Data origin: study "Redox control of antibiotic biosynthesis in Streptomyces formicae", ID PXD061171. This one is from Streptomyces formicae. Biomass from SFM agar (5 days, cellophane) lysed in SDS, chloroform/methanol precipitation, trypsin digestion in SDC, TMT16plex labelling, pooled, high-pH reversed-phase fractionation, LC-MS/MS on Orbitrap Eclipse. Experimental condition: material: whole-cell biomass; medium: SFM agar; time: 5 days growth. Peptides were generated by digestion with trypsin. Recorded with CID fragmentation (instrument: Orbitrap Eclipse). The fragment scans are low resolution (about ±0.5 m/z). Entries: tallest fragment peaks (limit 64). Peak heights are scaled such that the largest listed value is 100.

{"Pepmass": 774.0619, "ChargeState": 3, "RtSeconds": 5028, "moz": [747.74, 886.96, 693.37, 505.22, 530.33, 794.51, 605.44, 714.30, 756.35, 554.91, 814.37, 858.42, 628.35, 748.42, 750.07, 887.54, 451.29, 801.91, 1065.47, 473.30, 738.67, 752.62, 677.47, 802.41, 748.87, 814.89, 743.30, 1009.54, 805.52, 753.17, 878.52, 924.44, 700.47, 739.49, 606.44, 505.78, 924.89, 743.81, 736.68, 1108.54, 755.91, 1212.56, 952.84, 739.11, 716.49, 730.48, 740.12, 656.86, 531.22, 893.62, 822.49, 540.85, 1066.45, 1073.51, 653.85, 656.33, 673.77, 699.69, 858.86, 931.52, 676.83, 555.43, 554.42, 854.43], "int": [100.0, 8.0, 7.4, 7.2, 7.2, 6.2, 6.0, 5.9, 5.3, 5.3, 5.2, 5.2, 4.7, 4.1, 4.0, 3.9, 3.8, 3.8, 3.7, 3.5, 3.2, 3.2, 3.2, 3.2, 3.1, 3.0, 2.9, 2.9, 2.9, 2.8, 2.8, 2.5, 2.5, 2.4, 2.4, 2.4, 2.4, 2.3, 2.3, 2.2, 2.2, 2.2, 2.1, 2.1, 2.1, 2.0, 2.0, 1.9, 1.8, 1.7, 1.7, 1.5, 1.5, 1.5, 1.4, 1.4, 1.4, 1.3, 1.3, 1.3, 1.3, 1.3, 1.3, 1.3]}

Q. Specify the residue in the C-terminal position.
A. R, that is, arginine.

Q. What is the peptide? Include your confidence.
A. [TMTpro]-GPFAGQM[Oxidation]VFGDVTYGGLQR (prob. 0.99)

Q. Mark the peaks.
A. 473.30: y4 | 530.33: y5 | 531.22: y5 M+1 | 628.35: b9(2+) | 677.47: b4 | 693.37: y6 | 794.51: y7 | 886.96: b14-18(2+) | 924.44: b15(2+) | 1065.47: y10 | 1066.45: y10 M+1 | 1108.54: b8 | 1212.56: y11

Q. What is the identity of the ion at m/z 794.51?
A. m/z 794.51 is y7: the last 7 residues (TYGGLQR), charge 1+.